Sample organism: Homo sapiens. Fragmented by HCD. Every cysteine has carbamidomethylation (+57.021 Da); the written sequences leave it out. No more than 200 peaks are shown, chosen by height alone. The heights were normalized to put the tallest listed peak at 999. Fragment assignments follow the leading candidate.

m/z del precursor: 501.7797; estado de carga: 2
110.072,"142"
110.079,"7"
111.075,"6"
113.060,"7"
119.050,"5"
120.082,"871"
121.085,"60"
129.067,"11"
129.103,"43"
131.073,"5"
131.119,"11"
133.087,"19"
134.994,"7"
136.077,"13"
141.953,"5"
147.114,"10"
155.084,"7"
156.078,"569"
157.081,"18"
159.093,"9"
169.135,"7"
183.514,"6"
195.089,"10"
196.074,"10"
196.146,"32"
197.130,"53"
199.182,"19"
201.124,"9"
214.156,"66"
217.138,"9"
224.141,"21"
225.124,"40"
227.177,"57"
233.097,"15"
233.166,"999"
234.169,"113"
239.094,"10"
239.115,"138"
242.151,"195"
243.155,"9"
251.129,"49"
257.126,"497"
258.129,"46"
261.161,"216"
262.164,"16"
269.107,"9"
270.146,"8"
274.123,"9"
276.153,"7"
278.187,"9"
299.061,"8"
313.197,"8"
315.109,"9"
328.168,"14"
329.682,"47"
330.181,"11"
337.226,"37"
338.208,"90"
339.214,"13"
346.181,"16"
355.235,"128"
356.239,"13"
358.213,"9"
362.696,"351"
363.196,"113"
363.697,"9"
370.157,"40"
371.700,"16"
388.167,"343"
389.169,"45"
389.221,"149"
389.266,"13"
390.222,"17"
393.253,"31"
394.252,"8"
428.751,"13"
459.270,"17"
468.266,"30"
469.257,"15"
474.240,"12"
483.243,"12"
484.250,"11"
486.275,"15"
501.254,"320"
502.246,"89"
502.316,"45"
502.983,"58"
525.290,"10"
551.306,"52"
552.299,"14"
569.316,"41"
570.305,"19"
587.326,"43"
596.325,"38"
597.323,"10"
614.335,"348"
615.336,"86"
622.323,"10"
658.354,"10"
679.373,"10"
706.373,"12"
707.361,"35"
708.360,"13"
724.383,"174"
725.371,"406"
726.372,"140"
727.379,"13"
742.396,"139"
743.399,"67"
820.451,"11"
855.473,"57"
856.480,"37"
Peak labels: [(110.072, "immonium H"), (111.075, "immonium H isotope"), (120.082, "immonium F"), (121.085, "immonium F isotope"), (156.078, "y1"), (157.081, "y1 isotope"), (199.182, "internal LL-CO"), (214.156, "internal LQ-CO"), (227.177, "internal LL"), (233.097, "internal MT"), (233.166, "a2"), (234.169, "a2 isotope"), (239.115, "y2-H2O"), (242.151, "internal LQ"), (243.155, "internal LQ isotope"), (251.129, "y4^2+"), (257.126, "y2"), (258.129, "y2 isotope"), (261.161, "b2"), (262.164, "b2 isotope"), (328.168, "internal LMT-H2O"), (346.181, "internal LMT"), (355.235, "internal LQL"), (356.239, "internal LQL isotope"), (362.696, "y6-H2O^2+"), (363.196, "y6-H2O^2+ isotope"), (363.697, "y6-H2O^2+ 2nd isotope"), (370.157, "y3-H2O"), (371.700, "y6^2+"), (388.167, "y3"), (389.169, "y3 isotope"), (389.221, "b3"), (390.222, "b3 isotope"), (483.243, "y4-H2O"), (486.275, "internal QLLM"), (596.325, "y5-H2O"), (597.323, "y5-H2O isotope"), (614.335, "y5"), (615.336, "y5 isotope"), (724.383, "y6-H2O"), (725.371, "y6-NH3"), (726.372, "y6-NH3 isotope"), (727.379, "y6-NH3 2nd isotope"), (742.396, "y6"), (743.399, "y6 isotope"), (855.473, "y7"), (856.480, "y7 isotope")]
Hits:
* FLQLLMTH	secure, 99%
Calculated mass: 1001.5368 Da; Bonds covered: 7 of 7; Protein: Non-structural maintenance of chromosomes element 1 homolog (NSMCE1, Q8WV22); Position in protein: 18-25; Order not fixed by the main ion series: none